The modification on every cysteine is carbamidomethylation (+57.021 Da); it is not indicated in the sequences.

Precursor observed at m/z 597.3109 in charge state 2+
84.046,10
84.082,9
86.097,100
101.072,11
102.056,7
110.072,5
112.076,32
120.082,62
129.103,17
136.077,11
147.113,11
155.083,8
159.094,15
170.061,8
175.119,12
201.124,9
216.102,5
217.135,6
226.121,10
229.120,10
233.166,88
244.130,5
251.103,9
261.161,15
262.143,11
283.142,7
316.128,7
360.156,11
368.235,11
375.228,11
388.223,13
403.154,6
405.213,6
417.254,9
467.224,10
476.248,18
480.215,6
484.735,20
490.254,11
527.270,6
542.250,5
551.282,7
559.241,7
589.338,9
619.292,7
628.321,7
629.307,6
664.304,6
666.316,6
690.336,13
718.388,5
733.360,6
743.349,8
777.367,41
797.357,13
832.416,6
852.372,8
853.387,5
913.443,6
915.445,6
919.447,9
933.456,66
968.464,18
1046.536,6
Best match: FIK[+27.9949]SAEDLDK (90%)
Modifications: formylation on K3
Theoretical neutral mass: 1192.5976 Da
Precursor error: +8.1 ppm
Bonds covered: 9 of 9
Precursor neutral mass: 1192.607 Da
Explained peaks:
84.046,10 Imm-E-H2O
84.082,9 Imm-K-NH3
86.097,100 Imm-L/I
101.072,11 unknown
102.056,7 Imm-E
110.072,5 unknown
112.076,32 unknown
120.082,62 Imm-F
129.103,17 y1-H2O
136.077,11 unknown
147.113,11 y1
155.083,8 unknown
159.094,15 unknown
170.061,8 unknown
175.119,12 unknown
201.124,9 int. DL-CO
216.102,5 unknown
217.135,6 unknown
226.121,10 unknown
229.120,10 int. DL
233.166,88 a2
244.130,5 y2-H2O
251.103,9 unknown
261.161,15 b2
262.143,11 y2
283.142,7 unknown
316.128,7 unknown
360.156,11 unknown
368.235,11 unknown
375.228,11 y3
388.223,13 unknown
403.154,6 unknown
405.213,6 unknown
417.254,9 b3
467.224,10 y8²⁺
476.248,18 unknown
480.215,6 unknown
484.735,20 unknown
490.254,11 y4
527.270,6 unknown
542.250,5 unknown
551.282,7 unknown
559.241,7 unknown
589.338,9 unknown
619.292,7 y5
628.321,7 unknown
629.307,6 unknown
664.304,6 unknown
666.316,6 unknown
690.336,13 y6
718.388,5 unknown
733.360,6 unknown
743.349,8 unknown
777.367,41 y7
797.357,13 unknown
832.416,6 unknown
852.372,8 unknown
853.387,5 unknown
913.443,6 unknown
915.445,6 b8-NH3
919.447,9 unknown
933.456,66 y8
968.464,18 unknown
1046.536,6 y9

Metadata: Taxonomy: Homo sapiens. The sample: material: kidney biopsy, formalin-fixed paraffin-embedded; clinical group: focal segmental glomerulosclerosis (children). Protease used: trypsin. The mass spectrometer used was Q Exactive HF, with HCD as the fragmentation method.